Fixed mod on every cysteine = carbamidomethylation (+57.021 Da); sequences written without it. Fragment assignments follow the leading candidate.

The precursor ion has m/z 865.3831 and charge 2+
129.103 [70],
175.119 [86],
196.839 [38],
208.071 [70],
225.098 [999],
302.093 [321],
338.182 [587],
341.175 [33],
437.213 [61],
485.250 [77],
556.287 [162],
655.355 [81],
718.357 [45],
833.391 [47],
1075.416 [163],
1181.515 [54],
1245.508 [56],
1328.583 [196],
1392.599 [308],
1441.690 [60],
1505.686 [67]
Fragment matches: 175.119 (y1 +R) | 437.213 (y3 +FD) | 1075.416 (y8) | 1245.508 (y10 +AV) | 1392.599 (y11 +F) | 1505.686 (y12 +I) | 225.098 (b2 +SH) | 338.182 (b3 +I) | 485.250 (b4 +F) | 556.287 (b5 +A) | 655.355 (b6 +V) | 1181.515 (y10-64) | 1328.583 (y11-64) | 833.391 (precursor-64^2)
Putative peptide: SHIFAVNM[Oxidation]FDDFDR (0.99)
Mods: oxidation on M8
Molecular formula: C77H108N20O24S
Theoretical neutral mass: 1728.7566 Da
Share of listed intensity explained: 82%
Bond coverage: 7 of 13
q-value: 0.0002

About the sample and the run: Material from Arabidopsis thaliana was analysed. Sample conditions: strain: Columbia-0; genotype: wild type. Proteins were proteolysed with trypsin. Precursors were fragmented using HCD; instrument: Q Exactive HF.